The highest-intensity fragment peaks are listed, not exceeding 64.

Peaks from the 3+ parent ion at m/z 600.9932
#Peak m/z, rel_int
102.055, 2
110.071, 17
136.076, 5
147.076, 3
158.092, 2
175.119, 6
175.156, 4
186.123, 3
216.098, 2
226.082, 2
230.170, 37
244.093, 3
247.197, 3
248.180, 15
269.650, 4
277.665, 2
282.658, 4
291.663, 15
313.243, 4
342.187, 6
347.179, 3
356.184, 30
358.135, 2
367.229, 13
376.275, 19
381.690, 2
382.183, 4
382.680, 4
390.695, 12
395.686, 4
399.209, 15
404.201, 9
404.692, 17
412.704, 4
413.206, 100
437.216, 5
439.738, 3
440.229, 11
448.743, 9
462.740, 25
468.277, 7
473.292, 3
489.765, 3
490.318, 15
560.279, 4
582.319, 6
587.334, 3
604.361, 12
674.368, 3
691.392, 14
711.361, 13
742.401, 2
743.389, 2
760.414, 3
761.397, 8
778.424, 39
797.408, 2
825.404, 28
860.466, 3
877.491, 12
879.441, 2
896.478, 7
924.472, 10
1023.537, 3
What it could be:
- [TMT6plex]-HTNENVVSSNNK[TMT6plex], 99%
Modifications: a TMT 6/10/11-plex tag on the N-terminus and a TMT 6/10/11-plex tag on K12
Calculated mass: 1799.9532 Da
Precursor mass error: +2.6 ppm
Explained intensity: 77%
Backbone bonds with an ion: 11 of 11
Precursor neutral mass: 1799.958 Da
Order not fixed by the main ion series: none
Annotated peaks: b5^2 = 413.21, y5 = 778.42, cleaved tag = 230.17, b4^2 = 356.18, b5 = 825.40, b6^2 = 462.74, y1 = 376.28, H immonium = 110.07, b5-NH3^2 = 404.69, b3^2 = 291.66, y2 = 490.32, y4 = 691.39, b1 = 367.23, b4 = 711.36, y6 = 877.49, y3 = 604.36, b6 = 924.47, b5-H2O^2 = 404.20, y5-NH3 = 761.40, b2 = 468.28, a6 = 896.48, b3 = 582.32, b3-H2O^2 = 282.66, y3-NH3 = 587.33, b4-H2O^2 = 347.18, y6-NH3 = 860.47, internal NE = 244.09, b7 = 1023.54, y5-H2O = 760.41, y4-NH3 = 674.37, y2-NH3 = 473.29, a5 = 797.41, internal NE-H2O = 226.08, internal TN = 216.10, E immonium = 102.06, internal NEN = 358.14

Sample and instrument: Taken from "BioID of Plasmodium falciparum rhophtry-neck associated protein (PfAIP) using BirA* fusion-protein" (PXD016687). The sample under study is from Plasmodium falciparum. Sample conditions: material: schizont-infected erythrocytes; genotype: PfAIP-2xFKBP-GFP with mCherry-FRB-BirA* ligase; extract: streptavidin enrichment of biotinylated proteins; method: TMT labelling, nanoLC-MS/MS Q Exactive Plus, positive DDA; mixed samples: rapalog-treated and untreated. Digestion protease: trypsin.